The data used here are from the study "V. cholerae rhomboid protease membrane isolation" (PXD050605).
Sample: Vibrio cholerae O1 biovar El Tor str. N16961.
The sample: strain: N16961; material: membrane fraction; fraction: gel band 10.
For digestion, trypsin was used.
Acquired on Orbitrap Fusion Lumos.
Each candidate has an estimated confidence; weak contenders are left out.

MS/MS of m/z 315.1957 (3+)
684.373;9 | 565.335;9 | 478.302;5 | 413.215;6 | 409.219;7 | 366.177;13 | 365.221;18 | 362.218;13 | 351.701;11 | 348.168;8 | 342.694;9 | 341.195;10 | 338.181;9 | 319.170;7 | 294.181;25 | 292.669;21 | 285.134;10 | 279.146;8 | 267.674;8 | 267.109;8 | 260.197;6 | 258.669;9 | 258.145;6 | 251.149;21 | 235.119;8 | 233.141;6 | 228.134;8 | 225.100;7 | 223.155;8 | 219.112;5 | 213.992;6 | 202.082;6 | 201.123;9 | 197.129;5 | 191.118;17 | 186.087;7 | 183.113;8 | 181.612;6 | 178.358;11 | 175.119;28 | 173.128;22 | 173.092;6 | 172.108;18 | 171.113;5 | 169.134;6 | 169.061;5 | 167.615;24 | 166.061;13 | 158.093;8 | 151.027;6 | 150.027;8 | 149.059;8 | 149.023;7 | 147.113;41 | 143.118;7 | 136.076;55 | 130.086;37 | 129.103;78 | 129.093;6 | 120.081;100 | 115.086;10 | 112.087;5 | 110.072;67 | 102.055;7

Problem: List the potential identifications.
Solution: KIHSLAFK (0.99)

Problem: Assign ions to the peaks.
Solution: immonium H at 110.072, immonium F at 120.081, y1-18 at 129.103, y1-17 at 130.086, y1 at 147.113, b3-17^2 at 181.612, y3^2 at 183.113, y2 at 294.181, int. IHS at 338.181, y6-18^2 at 342.694, y6^2 at 351.701, b3-17 at 362.218, y3 at 365.221, int. HSLA at 409.219, y4 at 478.302, y5 at 565.335, y6-18 at 684.373

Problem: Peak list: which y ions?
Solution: y1, y2, y3, y4, y5 and y6.

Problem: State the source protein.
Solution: cyclic-guanylate-specific phosphodiesterase (VC_0658, Q9KU65), residues 6 to 13.